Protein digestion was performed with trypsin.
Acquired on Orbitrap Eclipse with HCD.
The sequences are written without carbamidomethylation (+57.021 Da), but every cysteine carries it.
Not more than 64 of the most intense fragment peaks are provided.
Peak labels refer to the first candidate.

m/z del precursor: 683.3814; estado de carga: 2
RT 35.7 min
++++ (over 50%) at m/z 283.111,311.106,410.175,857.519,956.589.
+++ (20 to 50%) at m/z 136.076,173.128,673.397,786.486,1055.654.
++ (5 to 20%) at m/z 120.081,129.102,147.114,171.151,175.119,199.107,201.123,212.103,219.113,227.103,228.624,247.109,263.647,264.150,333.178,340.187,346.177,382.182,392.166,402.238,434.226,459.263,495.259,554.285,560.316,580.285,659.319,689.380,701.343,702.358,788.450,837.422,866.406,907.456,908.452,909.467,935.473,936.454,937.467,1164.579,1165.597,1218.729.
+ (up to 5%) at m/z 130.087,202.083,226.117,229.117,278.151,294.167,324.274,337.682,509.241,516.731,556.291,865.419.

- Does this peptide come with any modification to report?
  Yes, record oxidation on M1.

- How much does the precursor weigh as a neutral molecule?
  1364.748 Da, from (m/z − 1.00728) × 2.

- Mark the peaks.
  175.119 y1 +R, 459.263 y4 +GQV, 560.316 y5 +T, 673.397 y6 +I, 786.486 y7 +I, 857.519 y8 +A, 956.589 y9 +V, 1055.654 y10 +V, 1218.729 y11 +Y, 311.106 b2 +M[Oxidation]Y, 410.175 b3 +V, 509.241 b4 +V, 580.285 b5 +A, 247.109 b2-CH4SO, 346.177 b3-CH4SO, 392.166 b3-H2O, 788.450 b7-H2O, 283.111 a2, 382.182 a3, 136.076 Imm-Y

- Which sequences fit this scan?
  M[Oxidation]YVVAIITGQVR
Posterior probability: 0.99

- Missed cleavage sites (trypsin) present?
  No site was missed.

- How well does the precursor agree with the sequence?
  m/z calculated: 683.3816. Resulting error: -0.3 ppm.